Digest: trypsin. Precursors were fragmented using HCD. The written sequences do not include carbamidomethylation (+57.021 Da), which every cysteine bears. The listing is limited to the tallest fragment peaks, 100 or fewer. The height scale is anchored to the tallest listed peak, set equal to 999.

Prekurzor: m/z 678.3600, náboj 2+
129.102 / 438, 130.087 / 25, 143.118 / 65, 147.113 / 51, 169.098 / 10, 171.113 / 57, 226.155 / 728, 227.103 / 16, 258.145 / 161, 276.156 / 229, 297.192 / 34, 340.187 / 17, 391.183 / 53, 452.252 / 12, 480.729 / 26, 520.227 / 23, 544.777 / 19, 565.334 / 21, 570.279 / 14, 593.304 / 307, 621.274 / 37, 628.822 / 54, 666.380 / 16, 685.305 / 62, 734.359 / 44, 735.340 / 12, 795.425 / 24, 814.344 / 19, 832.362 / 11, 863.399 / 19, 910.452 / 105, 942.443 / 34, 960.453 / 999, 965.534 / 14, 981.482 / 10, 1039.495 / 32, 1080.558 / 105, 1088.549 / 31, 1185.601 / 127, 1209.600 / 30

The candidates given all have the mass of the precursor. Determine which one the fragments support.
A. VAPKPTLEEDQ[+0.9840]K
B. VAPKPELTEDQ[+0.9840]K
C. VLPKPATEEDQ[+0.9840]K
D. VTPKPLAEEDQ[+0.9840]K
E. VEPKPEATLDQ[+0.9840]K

Option B, VAPKPELTEDQ[+0.9840]K. Count the b and y ions that match: 16 for A, 18 for B, 8 for C, 8 for D and 7 for E.

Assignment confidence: 99%
Interpreted peaks:
m/z 147.11: y1
m/z 276.16: y2
m/z 391.18: y3
m/z 520.23: y4
m/z 621.27: y5
m/z 734.36: y6
m/z 863.40: y7
m/z 960.45: y8
m/z 480.73: y8^2
m/z 1088.55: y9
m/z 544.78: y9^2
m/z 1185.60: y10
m/z 593.30: y10^2
m/z 628.82: y11^2
m/z 171.11: b2
m/z 965.53: b9
m/z 1080.56: b10
m/z 1209.60: b11
m/z 129.10: y1-H2O
m/z 130.09: y1-NH3
m/z 258.15: y2-H2O
m/z 942.44: y8-H2O
m/z 143.12: a2
m/z 169.10: internal AP
m/z 226.16: internal PK
m/z 227.10: internal PE
m/z 297.19: internal APK
m/z 340.19: internal PEL
m/z 452.25: internal PKPE
m/z 565.33: internal PKPEL
m/z 570.28: internal PELTE
m/z 666.38: internal PKPELT
m/z 685.31: internal PELTED